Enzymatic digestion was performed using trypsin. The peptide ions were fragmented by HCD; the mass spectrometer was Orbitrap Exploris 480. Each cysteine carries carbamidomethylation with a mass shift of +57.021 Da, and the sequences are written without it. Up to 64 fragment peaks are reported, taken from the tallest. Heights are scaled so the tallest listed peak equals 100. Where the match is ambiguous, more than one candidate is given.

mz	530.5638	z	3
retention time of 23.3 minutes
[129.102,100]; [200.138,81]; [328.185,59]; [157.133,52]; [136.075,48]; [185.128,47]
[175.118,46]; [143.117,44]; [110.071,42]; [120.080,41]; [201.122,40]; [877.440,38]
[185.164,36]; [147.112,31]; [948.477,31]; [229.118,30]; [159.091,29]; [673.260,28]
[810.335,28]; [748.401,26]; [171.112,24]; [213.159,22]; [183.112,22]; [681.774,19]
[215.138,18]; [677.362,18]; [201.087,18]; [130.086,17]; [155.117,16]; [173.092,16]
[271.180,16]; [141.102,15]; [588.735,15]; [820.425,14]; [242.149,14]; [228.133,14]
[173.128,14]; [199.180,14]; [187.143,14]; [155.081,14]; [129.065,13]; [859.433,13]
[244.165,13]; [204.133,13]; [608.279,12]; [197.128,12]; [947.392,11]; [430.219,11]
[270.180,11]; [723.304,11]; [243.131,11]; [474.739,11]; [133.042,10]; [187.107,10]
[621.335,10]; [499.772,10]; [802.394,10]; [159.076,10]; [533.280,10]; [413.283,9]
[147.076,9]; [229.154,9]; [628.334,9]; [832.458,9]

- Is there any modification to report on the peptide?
  No reportable modification.

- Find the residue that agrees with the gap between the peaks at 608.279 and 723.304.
  A difference of 115.025 is observed; it matches aspartate (D), residue mass 115.027.

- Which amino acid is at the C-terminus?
  That is arginine (R).

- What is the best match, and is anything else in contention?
  NIWNDHSDSMSQR (99%)

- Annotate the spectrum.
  {"175.118": "y1", "608.279": "y5", "723.304": "y6", "810.335": "y7", "947.392": "y8", "588.735": "y10^2", "681.774": "y11^2", "228.133": "b2", "673.260": "y11-17^2", "200.138": "a2", "110.071": "imm(H)", "159.091": "imm(W)"}

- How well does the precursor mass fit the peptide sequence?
  The error is +0.5 ppm, given a calculated m/z of 530.5636.

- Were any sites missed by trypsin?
  None were missed.

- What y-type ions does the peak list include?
  y1, y5, y6, y7, y8, y10 and y11.

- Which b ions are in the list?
  b2.